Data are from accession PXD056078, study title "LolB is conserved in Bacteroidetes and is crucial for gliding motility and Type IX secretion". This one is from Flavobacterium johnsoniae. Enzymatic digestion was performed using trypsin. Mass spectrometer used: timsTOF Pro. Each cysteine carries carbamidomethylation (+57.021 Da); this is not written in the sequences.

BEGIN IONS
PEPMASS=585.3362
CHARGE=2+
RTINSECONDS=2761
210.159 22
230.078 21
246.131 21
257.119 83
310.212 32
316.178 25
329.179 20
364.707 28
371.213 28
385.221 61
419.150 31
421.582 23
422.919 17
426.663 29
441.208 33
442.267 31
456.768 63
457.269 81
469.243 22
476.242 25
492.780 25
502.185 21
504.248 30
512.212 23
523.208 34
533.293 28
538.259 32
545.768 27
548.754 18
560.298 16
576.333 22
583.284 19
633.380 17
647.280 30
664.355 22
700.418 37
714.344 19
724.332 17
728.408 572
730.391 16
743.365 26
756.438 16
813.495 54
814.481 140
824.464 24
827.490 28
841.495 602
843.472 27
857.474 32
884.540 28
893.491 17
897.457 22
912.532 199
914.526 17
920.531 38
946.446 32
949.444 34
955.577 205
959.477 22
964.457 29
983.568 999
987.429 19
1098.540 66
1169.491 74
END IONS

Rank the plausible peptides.
RLDFPVLAAPA
Confidence: firm, 98%

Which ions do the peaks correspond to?
310.21 -> int(PVL); 329.18 -> y4; 364.71 -> b6(2+); 385.22 -> b3; 442.27 -> y5; 456.77 -> b8(2+); 576.33 -> precursor-H2O(2+); 700.42 -> a6; 728.41 -> b6; 813.50 -> a7; 824.46 -> b7-NH3; 841.50 -> b7; 884.54 -> a8; 912.53 -> b8; 955.58 -> a9; 983.57 -> b9

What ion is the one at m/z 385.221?
m/z 385.221 is b3: the first 3 residues (RLD), charge 1+.

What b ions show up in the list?
b3, b6, b7, b8 and b9.

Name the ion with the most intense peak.
The ion observed at m/z 983.568 is b9. It represents the first 9 residues (RLDFPVLAA), charge 1+.

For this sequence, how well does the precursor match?
Theoretical m/z = 585.3375, thus error = -2.2 ppm.